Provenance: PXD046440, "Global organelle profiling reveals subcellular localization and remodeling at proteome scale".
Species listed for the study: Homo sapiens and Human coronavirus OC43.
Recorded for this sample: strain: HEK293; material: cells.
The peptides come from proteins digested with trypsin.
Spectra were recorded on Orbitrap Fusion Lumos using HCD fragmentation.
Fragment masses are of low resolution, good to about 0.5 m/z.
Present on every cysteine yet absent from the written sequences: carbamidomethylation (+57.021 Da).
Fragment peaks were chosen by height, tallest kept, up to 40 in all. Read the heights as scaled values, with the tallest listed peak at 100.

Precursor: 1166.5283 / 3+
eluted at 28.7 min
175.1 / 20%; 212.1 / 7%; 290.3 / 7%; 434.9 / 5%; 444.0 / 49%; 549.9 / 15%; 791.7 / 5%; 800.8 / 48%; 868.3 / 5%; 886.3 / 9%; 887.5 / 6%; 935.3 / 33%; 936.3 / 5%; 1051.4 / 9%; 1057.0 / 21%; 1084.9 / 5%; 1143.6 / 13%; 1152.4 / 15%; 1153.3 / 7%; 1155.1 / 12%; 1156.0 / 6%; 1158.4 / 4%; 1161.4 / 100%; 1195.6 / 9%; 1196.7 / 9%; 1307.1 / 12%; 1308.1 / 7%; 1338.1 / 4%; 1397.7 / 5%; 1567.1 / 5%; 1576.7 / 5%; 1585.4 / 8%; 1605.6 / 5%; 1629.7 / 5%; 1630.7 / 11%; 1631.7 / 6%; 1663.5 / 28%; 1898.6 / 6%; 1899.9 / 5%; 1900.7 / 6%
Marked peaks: [(175.1, "y1"), (290.3, "y2"), (886.3, "y7"), (444.0, "y7++"), (549.9, "y9++"), (935.3, "y17++"), (1152.4, "y20++"), (1057.0, "y28+++"), (1195.6, "b12"), (1629.7, "b15"), (1898.6, "b18"), (212.1, "b3-H2O"), (800.8, "b23+++ or y14++")]
Possible peptides:
1) GTATPELHTATDYRDGPDGNSNEPDTRPLEDR 60%
Neutral mass: 3496.563 Da